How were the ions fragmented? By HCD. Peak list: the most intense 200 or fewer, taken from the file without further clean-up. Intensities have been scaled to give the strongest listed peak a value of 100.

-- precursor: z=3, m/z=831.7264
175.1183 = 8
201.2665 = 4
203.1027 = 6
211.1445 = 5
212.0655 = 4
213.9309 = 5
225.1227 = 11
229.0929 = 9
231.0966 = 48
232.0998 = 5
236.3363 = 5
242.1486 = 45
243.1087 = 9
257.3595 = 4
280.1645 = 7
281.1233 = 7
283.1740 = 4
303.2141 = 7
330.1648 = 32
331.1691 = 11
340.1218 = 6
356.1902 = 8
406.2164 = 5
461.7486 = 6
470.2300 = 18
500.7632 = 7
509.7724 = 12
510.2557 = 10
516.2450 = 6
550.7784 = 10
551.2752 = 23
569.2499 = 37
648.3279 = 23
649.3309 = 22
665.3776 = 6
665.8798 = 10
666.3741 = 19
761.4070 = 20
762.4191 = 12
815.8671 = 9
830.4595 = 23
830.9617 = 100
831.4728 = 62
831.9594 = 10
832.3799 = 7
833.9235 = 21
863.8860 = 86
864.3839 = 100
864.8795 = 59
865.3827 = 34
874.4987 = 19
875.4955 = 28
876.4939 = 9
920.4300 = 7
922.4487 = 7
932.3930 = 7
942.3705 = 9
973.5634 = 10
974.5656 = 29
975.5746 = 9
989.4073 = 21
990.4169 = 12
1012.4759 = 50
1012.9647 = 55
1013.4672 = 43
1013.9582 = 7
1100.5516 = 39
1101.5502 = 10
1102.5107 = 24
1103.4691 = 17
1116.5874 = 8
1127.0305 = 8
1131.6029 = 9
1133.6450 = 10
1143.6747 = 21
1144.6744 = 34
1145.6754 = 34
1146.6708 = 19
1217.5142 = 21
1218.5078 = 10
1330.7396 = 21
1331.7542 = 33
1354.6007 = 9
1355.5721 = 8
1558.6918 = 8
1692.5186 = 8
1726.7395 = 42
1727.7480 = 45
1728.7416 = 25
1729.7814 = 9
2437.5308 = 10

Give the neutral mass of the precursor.
2492.157 Da, i.e. (m/z − 1.00728) × 3.

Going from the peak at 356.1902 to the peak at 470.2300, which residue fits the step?
Gap of 114.0398 observed, consistent with residue mass 114.0429 for asparagine (N).

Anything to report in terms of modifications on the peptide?
Yes, list carbamidomethylation on C21.

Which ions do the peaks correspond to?
175.1183 is y1 +R; 569.2499 is y4 +FSC[Carbamidomethyl]; 932.3930 is y7 +FTD; 989.4073 is y8 +G; 1102.5107 is y9 +L; 1217.5142 is y10 +D; 1354.6007 is y11 +H; 1558.6918 is y13 +GF; 1726.7395 is y15 +PA; 863.8860 is y15++; 920.4300 is y16++ +I; 1012.4759 is y18++ +PS; 242.1486 is b2 +IQ; 356.1902 is b3 +N; 470.2300 is b4 +N; 225.1227 is b2-NH3; 864.3839 is y15++ 13C; 864.8795 is y15++ 13C2; 865.3827 is y15++ 13C3; 990.4169 is y8 13C; 1218.5078 is y10 13C; 1727.7480 is y15 13C; 1728.7416 is y15 13C2

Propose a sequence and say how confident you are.
IQNNPSIPAGFHDLGFTDFSC[Carbamidomethyl]R (99%)

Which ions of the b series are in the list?
b2, b3 and b4.

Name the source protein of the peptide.
Ras-responsive element-binding protein 1 (RREB1, Q92766), residues 271 to 292.

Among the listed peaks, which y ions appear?
y1, y4, y7, y8, y9, y10, y11, y13, y15, y16 and y18.